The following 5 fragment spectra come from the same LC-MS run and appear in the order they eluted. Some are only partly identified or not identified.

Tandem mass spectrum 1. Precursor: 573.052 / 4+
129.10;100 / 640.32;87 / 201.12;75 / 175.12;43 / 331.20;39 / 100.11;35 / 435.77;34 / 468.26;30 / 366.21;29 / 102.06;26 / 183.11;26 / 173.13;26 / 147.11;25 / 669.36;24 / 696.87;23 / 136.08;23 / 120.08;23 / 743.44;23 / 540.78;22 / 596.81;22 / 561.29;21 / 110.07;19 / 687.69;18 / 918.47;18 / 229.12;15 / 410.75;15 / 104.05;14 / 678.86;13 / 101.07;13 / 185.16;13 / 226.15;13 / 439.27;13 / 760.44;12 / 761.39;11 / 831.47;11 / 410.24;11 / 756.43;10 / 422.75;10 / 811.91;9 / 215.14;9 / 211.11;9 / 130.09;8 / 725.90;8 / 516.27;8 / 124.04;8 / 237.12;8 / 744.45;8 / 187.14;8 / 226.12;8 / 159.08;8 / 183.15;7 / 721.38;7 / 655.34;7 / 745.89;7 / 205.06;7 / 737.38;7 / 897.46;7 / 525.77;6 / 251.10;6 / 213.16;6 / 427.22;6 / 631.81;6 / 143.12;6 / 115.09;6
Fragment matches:
640.32: y11^2
201.12: a2
175.12: y1
468.26: y7^2
102.06: a1
696.87: y12^2
120.08: imm F
540.78: b11-NH3^2
596.81: y10^2
561.29: y9^2
687.69: y19^3
918.47: y17^2
229.12: b2
226.15: int. PK
439.27: int. PKGGV
761.39: y13^2
811.91: y14^2
211.11: b2-H2O
159.08: int. SA
655.34: y18^3
897.46: b9
525.77: y8^2
427.22: y11^3
631.81: y11-NH3^2
Putative IDs:
* EVPKGGVTEISAADKAEEFRR: firm

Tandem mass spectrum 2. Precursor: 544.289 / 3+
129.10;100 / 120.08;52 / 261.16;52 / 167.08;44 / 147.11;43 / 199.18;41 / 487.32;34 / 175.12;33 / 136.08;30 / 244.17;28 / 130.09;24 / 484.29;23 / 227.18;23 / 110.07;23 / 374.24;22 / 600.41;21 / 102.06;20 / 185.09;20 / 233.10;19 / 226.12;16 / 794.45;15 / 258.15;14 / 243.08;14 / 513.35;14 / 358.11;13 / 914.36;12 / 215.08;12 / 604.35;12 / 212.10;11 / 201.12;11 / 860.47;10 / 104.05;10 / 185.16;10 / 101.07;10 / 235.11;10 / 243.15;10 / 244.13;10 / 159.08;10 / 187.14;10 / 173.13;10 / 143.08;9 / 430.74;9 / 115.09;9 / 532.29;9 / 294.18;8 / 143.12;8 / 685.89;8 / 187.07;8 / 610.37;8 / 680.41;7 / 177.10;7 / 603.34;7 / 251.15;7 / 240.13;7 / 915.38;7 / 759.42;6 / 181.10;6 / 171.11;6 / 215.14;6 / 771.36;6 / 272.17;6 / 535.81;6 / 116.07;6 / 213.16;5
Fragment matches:
129.10: y1-H2O
261.16: y2
147.11: y1
487.32: y4
244.17: y4^2
130.09: y1-NH3
374.24: y3
600.41: y5
102.06: a1
233.10: a2
243.08: b2-H2O
358.11: b3-H2O
104.05: imm M
243.15: y2-H2O
244.13: y2-NH3
685.89: y12^2
Putative IDs:
* EMDANKENVILINK: good

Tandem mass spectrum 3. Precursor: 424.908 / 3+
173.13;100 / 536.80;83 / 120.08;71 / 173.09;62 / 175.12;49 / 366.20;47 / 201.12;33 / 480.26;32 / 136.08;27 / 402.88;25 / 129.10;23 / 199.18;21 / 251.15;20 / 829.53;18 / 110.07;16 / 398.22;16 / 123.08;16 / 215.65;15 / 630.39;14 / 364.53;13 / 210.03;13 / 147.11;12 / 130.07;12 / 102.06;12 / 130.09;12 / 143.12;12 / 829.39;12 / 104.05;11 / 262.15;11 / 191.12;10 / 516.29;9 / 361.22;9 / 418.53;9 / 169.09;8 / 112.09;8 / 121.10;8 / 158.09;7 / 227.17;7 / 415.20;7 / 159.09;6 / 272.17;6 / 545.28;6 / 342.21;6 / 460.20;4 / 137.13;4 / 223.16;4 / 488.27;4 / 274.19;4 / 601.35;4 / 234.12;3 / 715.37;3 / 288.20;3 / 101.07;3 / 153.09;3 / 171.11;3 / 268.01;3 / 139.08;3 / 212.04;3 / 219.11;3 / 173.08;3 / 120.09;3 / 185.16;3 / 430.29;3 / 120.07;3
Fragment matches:
173.13: a2
536.80: y8^2
175.12: y1
366.20: y5^2
201.12: b2
480.26: y7^2
199.18: int. LL-CO
215.65: y3^2
829.39: y6-NH3
112.09: imm R-NH3
158.09: y1-NH3
227.17: int. LL
415.20: y6-NH3^2
159.09: imm W
274.19: y2
430.29: y3
Putative IDs:
* SLLLDWDRVR: firm

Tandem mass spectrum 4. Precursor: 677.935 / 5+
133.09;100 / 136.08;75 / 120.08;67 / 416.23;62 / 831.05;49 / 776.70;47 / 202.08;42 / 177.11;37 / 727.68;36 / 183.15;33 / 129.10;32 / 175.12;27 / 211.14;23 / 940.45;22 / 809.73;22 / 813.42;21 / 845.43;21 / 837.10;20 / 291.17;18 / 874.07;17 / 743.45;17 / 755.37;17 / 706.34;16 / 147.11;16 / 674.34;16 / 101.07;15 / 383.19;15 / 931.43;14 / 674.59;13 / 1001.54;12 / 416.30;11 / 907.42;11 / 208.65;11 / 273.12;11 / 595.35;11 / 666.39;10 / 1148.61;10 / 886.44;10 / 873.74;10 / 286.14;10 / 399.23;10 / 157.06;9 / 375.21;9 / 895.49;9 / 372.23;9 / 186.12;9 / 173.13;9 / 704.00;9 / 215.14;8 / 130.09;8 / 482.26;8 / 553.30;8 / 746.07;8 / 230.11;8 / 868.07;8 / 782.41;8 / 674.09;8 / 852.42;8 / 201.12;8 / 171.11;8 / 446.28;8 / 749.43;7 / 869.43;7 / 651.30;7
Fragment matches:
136.08: imm Y
120.08: imm F
831.05: y20^3
776.70: y19^3
727.68: y18^3
183.15: a2
175.12: y1
211.14: b2
874.07: y21^3 iso1
101.07: imm Q
383.19: int. PIGD
416.30: y3
907.42: y22^3
208.65: y3^2
595.35: b6
873.74: y21^3
286.14: int. IGD
895.49: b9
704.00: y17^3
482.26: int. PIGDV
553.30: int. PIGDVA
749.43: b8-H2O
869.43: y7-NH3
Putative IDs:
* LPIGDVATQYFADRDM[Oxidation]FC[Carbamidomethyl]AGRVPEEDLKR: good

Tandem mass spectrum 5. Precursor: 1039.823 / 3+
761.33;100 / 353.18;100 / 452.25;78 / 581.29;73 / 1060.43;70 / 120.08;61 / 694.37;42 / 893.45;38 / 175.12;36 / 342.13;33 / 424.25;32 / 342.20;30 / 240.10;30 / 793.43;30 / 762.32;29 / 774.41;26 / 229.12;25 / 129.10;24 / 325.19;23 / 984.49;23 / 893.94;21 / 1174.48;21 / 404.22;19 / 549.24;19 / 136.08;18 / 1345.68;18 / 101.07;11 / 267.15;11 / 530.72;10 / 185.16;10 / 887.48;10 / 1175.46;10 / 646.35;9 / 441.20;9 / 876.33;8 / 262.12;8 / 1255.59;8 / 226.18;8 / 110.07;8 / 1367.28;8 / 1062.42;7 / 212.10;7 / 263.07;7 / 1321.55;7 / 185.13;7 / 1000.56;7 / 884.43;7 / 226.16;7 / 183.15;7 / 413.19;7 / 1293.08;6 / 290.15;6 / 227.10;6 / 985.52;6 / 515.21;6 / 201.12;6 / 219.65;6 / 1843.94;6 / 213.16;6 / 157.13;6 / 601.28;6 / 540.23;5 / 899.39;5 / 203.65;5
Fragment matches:
761.33: y6
353.18: b3-NH3
452.25: b4-NH3
581.29: b5-NH3
1060.43: y9
120.08: imm F
694.37: b6-NH3
175.12: y1
342.20: int. LVE
240.10: b2-NH3
793.43: b7-NH3
229.12: int. VE
1174.48: y10
549.24: y4
101.07: a1
530.72: y9^2
185.16: int. LV-CO
262.12: int. FN
212.10: int. NP
1321.55: y11
290.15: y2
201.12: int. VE-CO
213.16: int. LV
Putative IDs:
* QQLVELVAEQADLEQTFNPSDPDC[Carbamidomethyl]VDR selected as M+1: fair
* Q[Deamidated]QLVELVAEQADLEQTFNPSDPDC[Carbamidomethyl]VDR: speculative

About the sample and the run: Source organism: Homo sapiens. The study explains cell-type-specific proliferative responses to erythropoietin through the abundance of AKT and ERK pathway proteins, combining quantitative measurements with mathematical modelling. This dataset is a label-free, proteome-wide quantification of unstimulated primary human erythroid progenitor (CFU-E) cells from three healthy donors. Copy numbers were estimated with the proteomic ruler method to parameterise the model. Experimental condition: strain: primary erythroid progenitor (CFU-E) cells; material: whole cell lysate; clinical group: healthy donor; treatment: unstimulated, growth factor deprived; method: label-free LC-MS/MS, Q Exactive. The peptides come from proteins digested with trypsin. Fragmentation type: HCD.